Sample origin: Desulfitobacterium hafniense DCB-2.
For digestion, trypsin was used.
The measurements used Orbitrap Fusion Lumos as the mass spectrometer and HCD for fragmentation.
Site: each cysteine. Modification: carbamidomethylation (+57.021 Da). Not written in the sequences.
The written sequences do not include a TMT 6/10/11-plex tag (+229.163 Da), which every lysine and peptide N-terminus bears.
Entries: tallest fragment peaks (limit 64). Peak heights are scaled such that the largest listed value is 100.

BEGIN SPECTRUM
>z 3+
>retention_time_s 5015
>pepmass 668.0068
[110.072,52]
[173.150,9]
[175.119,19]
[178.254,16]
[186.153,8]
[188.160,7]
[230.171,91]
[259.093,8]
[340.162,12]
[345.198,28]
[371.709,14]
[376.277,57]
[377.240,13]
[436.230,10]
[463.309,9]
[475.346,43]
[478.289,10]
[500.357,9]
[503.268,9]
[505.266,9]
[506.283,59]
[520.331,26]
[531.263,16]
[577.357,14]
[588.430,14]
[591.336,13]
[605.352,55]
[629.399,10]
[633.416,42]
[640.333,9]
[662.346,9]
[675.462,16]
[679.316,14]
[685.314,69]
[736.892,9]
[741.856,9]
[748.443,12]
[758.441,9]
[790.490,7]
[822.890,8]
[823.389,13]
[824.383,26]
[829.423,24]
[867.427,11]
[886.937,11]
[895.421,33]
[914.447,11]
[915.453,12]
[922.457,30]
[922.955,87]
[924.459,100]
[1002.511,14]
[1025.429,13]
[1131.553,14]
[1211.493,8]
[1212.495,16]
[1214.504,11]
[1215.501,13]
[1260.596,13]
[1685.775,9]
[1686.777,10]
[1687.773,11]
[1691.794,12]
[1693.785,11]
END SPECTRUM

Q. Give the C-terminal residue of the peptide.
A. Arginine (R).

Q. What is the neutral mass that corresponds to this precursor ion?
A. The calculation (m/z − 1.00728) × 3 returns 2000.999 Da.

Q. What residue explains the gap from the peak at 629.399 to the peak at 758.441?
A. A gap of 129.042 fits glutamate (E), residue mass 129.043.

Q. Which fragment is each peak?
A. 110.072 imm H; 175.119 y1; 230.171 cleaved tag; 371.709 b4²⁺; 377.240 b1; 436.230 b5²⁺; 478.289 a2; 500.357 y4; 506.283 b2; 577.357 a3; 605.352 b3; 629.399 y5; 758.441 y6; 914.447 b13²⁺; 1002.511 y8; 1131.553 y9; 1260.596 y10

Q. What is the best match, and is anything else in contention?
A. FEVHEEDEEEILVR (firm, 99%)

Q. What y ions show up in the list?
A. y1, y4, y5, y6, y8, y9 and y10.

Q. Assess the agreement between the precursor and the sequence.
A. Referenced to the computed m/z of 668.0037, the error is +4.6 ppm.

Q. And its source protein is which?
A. Flagellar protein FlaG protein (Dhaf_4161, B8FTS7), residues 75 to 88.

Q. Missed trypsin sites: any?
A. None.